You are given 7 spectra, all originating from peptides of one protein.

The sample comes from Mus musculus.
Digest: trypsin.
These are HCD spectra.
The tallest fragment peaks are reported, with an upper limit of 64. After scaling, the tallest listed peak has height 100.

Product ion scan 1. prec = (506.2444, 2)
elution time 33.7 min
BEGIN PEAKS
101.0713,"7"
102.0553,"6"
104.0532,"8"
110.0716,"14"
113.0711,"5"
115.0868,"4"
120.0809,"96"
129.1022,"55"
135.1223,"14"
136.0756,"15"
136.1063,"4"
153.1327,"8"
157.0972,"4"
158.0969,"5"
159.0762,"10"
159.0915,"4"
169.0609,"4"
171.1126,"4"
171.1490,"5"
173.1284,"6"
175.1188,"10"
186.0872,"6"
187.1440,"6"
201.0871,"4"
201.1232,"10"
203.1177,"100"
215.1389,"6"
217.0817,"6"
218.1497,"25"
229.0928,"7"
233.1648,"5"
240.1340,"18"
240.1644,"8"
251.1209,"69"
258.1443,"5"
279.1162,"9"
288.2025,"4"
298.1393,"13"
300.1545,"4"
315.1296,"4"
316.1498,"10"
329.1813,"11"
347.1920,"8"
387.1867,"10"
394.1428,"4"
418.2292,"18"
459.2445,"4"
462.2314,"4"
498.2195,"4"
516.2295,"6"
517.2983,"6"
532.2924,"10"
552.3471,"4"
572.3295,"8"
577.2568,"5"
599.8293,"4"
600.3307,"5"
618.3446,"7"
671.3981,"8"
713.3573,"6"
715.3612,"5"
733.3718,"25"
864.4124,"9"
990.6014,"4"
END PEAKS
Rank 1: FMDTVAEKA
Match confidence: high
Assigned peaks: imm. F (120.0809) | a2 (251.1209) | y7 (733.3718) | y2 (218.1497) | internal-EK-H2O (240.1340) | y4 (418.2292) | internal-DTV-H2O (298.1393) | y3-H2O (329.1813) | internal-DTVA (387.1867) | y2-NH3 (201.1232) | internal-DTV (316.1498) | y8 (864.4124) | b2 (279.1162) | imm. M (104.0532) | y3 (347.1920) | y6 (618.3446) | internal-DT (217.0817) | imm. E (102.0553) | y5 (517.2983) | internal-EK (258.1443) | y7-H2O (715.3612) | y6-H2O (600.3307) | internal-VA (171.1126) | internal-AE (201.0871) | internal-VAE (300.1545) | b3 (394.1428)

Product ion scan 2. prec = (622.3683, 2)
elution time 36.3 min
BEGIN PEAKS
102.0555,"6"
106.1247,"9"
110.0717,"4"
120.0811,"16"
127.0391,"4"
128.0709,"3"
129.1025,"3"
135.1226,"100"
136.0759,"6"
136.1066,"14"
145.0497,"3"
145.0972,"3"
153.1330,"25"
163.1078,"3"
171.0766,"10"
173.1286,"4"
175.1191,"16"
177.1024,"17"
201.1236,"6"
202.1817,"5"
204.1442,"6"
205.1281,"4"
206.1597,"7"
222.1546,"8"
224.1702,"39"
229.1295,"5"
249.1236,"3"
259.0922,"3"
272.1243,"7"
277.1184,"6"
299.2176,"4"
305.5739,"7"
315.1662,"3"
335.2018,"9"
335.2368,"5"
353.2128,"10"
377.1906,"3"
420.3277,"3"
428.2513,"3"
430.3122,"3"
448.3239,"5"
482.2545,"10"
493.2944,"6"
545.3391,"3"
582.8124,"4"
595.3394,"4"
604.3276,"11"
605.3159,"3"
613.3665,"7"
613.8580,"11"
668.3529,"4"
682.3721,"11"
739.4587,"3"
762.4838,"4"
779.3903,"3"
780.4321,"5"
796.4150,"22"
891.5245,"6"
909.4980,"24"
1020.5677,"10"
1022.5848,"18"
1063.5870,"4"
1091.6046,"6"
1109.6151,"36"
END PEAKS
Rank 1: K(+6)SLLNSLEEAK(+6)
Match confidence: high
Assigned peaks: y1-H2O (135.1226) | y2 (224.1702) | y10 (1109.6151) | y1 (153.1330) | y8 (909.4980) | y7 (796.4150) | y9 (1022.5848) | y1-NH3 (136.1066) | y6 (682.3721) | precursor-NH3 2+ (613.8580) | y4 (482.2545) | b9 (1020.5677) | y3 (353.2128) | y3-H2O (335.2018) | b2 (222.1546) | precursor-H2O 2+ (613.3665) | y2-H2O (206.1597) | imm. E (102.0555) | b8 (891.5245) | b10 (1091.6046) | b2-H2O (204.1442) | internal-SL (201.1236) | b3 (335.2368) | b4 (448.3239) | y5 (595.3394) | b2-NH3 (205.1281) | b7 (762.4838) | internal-SL-CO (173.1286) | internal-LNS (315.1662) | b5-NH3 (545.3391) | internal-EE (259.0922) | a4 (420.3277) | y7-NH3 (779.3903) | internal-SLLN (428.2513) | b4-H2O (430.3122)

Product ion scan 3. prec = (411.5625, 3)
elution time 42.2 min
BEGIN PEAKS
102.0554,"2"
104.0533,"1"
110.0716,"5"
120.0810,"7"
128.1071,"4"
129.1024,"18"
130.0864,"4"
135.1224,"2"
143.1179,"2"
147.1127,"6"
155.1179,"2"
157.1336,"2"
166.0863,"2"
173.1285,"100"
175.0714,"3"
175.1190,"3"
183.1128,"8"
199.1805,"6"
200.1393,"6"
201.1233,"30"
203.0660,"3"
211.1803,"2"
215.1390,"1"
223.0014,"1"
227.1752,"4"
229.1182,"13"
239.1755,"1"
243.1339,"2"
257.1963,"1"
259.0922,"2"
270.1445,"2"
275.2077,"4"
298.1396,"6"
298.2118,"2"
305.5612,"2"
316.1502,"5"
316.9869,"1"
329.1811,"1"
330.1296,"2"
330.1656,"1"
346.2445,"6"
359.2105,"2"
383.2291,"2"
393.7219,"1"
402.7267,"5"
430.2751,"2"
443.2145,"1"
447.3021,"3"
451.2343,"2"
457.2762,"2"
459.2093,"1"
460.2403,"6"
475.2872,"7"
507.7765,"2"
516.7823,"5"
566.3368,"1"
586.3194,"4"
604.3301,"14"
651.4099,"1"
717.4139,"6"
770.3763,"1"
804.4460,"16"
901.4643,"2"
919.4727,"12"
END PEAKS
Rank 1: SLLN(deam)SLEEAKK
Match confidence: high
Assigned peaks: a2 (173.1285) | b2 (201.1233) | y1-H2O (129.1024) | y7 (804.4460) | y5 (604.3301) | internal-LN(deam) (229.1182) | y8 (919.4727) | b2-H2O (183.1128) | y4 (475.2872) | y6 (717.4139) | y3 (346.2445) | y8 2+ (460.2403) | internal-LN(deam)S-H2O (298.1396) | y1 (147.1127) | internal-AK (200.1393) | internal-LL-CO (199.1805) | internal-LN(deam)S (316.1502) | y9 2+ (516.7823) | y7 2+ (402.7267) | y2 (275.2077) | y5-H2O (586.3194) | internal-LL (227.1752) | y1-NH3 (130.0864) | internal-N(deam)S-CO (175.0714) | internal-N(deam)S (203.0660) | imm. E (102.0554) | internal-LE (243.1339) | y8-H2O (901.4643) | y4-H2O (457.2762) | internal-EEA (330.1296) | y6 2+ (359.2105) | y9-H2O 2+ (507.7765) | internal-EE (259.0922) | y8-H2O 2+ (451.2343) | internal-LE-CO (215.1390) | y2-H2O (257.1963) | internal-EAK (329.1811) | internal-SLE (330.1656) | internal-SLEE (459.2093) | y7-H2O 2+ (393.7219) | internal-LEEA (443.2145)

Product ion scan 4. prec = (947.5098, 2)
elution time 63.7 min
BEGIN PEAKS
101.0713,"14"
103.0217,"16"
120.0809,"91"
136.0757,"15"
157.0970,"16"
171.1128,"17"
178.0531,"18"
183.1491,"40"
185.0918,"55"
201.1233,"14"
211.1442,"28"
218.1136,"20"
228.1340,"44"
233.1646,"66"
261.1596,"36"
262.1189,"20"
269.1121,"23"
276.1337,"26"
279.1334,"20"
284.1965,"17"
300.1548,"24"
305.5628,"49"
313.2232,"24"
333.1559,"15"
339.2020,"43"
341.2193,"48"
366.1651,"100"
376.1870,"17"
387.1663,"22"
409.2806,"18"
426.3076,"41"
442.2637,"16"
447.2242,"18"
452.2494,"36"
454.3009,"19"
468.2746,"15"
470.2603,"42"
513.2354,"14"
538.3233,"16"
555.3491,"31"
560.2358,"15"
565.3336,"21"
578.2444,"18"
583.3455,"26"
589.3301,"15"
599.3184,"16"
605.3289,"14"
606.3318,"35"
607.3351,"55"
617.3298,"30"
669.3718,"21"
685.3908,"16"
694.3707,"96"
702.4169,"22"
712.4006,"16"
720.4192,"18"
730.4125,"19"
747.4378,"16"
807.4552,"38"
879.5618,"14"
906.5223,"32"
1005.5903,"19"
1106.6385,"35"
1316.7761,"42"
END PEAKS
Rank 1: LFDSDPITVVLPEEVSK(+6)
Match confidence: high
Assigned peaks: y6 (694.3707) | imm. F (120.0809) | a2 (233.1646) | y12 (1316.7761) | y7 (807.4552) | b2 (261.1596) | y10 (1106.6385) | y8 (906.5223) | y9 (1005.5903) | b5 (578.2444) | internal-VVLP (409.2806) | b3 (376.1870) | b5-H2O (560.2358) | y4 (468.2746)

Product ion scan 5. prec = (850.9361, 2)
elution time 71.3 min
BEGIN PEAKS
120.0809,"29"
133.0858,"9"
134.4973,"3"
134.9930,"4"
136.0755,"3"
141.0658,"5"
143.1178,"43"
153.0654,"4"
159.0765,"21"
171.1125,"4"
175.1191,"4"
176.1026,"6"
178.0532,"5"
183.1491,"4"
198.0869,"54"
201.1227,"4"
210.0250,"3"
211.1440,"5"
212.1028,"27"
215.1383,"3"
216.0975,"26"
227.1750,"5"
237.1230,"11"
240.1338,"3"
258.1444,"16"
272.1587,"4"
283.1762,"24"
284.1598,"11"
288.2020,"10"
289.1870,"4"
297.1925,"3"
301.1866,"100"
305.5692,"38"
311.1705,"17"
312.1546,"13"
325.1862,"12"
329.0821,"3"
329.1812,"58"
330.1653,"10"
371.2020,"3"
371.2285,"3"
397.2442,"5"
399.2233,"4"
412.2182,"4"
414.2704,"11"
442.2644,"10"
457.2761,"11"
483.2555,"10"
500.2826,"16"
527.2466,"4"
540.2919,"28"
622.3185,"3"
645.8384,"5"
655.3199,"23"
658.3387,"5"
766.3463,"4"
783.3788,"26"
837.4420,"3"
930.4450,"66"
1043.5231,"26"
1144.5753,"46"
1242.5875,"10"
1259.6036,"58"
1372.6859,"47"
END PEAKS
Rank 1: ASGIIDTLFQDRFFA
Match confidence: high
Assigned peaks: a4 (301.1866) | y7 (930.4450) | b4 (329.1812) | y10 (1259.6036) | b3-H2O (198.0869) | y11 (1372.6859) | y9 (1144.5753) | internal-GI-CO (143.1178) | imm. F (120.0809) | y4 (540.2919) | y8 (1043.5231) | b3 (216.0975) | y6 (783.3788) | y5 (655.3199) | b2 (159.0765) | b4-H2O (311.1705) | internal-SGI (258.1444) | internal-IDT-H2O (312.1546) | y2 (237.1230) | a5 (414.2704) | y10-NH3 (1242.5875) | b5 (442.2644) | internal-IDT (330.1653) | b2-H2O (141.0658) | b7 (658.3387) | internal-II (227.1750) | internal-GI (171.1125) | y6-NH3 (766.3463) | internal-GIID (399.2233) | internal-TL (215.1383) | internal-SGII (371.2285) | internal-SGI-H2O (240.1338)

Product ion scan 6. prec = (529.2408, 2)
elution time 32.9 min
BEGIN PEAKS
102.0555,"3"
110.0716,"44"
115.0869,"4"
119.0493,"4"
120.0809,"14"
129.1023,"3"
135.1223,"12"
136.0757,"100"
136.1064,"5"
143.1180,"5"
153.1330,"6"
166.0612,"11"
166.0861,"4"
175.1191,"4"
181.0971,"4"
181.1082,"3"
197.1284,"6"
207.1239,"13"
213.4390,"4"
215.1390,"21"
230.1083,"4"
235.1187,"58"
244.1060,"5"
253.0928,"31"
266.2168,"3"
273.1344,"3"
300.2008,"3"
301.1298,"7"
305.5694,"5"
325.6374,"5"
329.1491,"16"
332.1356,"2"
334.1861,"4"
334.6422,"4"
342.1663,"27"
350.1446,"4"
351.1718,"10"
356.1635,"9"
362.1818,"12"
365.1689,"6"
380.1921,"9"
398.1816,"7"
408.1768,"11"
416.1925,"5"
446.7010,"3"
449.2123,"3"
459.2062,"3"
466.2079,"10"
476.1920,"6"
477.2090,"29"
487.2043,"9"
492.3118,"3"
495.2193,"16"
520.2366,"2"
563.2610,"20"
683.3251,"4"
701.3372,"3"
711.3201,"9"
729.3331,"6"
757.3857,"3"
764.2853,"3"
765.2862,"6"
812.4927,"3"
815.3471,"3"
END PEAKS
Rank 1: ELHDPHYF
Match confidence: high
Assigned peaks: imm. Y (136.0757) | internal-PH (235.1187) | imm. H (110.0716) | internal-HD (253.0928) | b4-H2O (477.2090) | a2 (215.1390) | y4 (563.2610) | b4 (495.2193) | y2 (329.1491) | imm. F (120.0809) | internal-PH-CO (207.1239) | b3-H2O (362.1818) | y6 2+ (408.1768) | y3 (466.2079) | b6-H2O 2+ (356.1635) | b3 (380.1921) | internal-HDPH (487.2043) | b6-H2O (711.3201) | internal-HY (301.1298) | internal-PHY (398.1816) | b6 2+ (365.1689) | b6 (729.3331) | y1 (166.0861) | internal-HDP (350.1446) | b7 2+ (446.7010) | internal-HY-CO (273.1344) | a6 (701.3372) | a1 (102.0555) | y6 (815.3471) | precursor-H2O 2+ (520.2366)

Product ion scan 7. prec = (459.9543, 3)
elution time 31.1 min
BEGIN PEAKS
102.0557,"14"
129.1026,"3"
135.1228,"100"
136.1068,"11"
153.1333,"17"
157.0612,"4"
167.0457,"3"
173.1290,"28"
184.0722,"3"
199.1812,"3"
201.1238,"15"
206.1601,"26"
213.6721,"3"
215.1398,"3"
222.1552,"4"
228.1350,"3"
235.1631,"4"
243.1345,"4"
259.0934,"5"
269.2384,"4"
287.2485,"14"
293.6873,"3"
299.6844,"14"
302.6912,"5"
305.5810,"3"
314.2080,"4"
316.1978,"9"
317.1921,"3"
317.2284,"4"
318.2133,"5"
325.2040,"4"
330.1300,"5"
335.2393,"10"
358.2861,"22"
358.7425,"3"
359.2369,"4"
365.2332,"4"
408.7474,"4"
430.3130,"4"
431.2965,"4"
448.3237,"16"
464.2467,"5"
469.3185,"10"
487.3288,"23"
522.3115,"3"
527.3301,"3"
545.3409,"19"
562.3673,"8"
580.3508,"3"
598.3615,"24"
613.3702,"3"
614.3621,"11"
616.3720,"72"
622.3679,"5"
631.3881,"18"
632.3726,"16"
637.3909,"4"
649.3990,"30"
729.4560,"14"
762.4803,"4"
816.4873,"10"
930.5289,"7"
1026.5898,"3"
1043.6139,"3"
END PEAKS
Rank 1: K(+6)SLLNSLEEAK(+6)K(+6)
Match confidence: high
Assigned peaks: y1-H2O (135.1228) | y5 (616.3720) | b6 (649.3990) | internal-SL-CO (173.1290) | internal-AK(+6) (206.1601) | y5-H2O (598.3615) | y4 (487.3288) | y3 (358.2861) | b5-NH3 (545.3409) | b6-H2O (631.3881) | y1 (153.1333) | b4 (448.3237) | b6-NH3 (632.3726) | internal-SL (201.1238) | y2 (287.2485) | imm. E (102.0557) | y6 (729.4560) | y5-H2O 2+ (299.6844) | y1-NH3 (136.1068) | b3 (335.2393) | y7 (816.4873) | y4-H2O (469.3185) | b6-H2O 2+ (316.1978) | b5 (562.3673) | y8 (930.5289) | internal-EEAK(+6) (464.2467) | internal-EE (259.0934) | b3-NH3 (318.2133) | y11 2+ (622.3679) | internal-EEA (330.1300) | y6 2+ (365.2332) | internal-LE (243.1345) | b4-H2O (430.3130) | internal-SLL (314.2080) | b3-H2O (317.2284) | y2-H2O (269.2384) | b6 2+ (325.2040) | b7 (762.4803) | y7 2+ (408.7474) | b4-NH3 (431.2965) | y4-H2O 2+ (235.1631) | b2 (222.1552) | internal-LE-CO (215.1398) | y9 2+ (522.3115) | internal-LN (228.1350) | b11 2+ (613.3702) | y9-NH3 (1026.5898) | y9 (1043.6139)

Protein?
Clusterin (Clu, Q06890).

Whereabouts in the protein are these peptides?
KSLLNSLEEAK (67-77), KSLLNSLEEAKK (67-78), SLLNSLEEAKK (68-78), ASGIIDTLFQDRFFA (182-196), ELHDPHYF (198-205), LFDSDPITVVLPEEVSK (408-424), FMDTVAEKA (429-437).

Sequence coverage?
61 of the 448 residues, or 14%.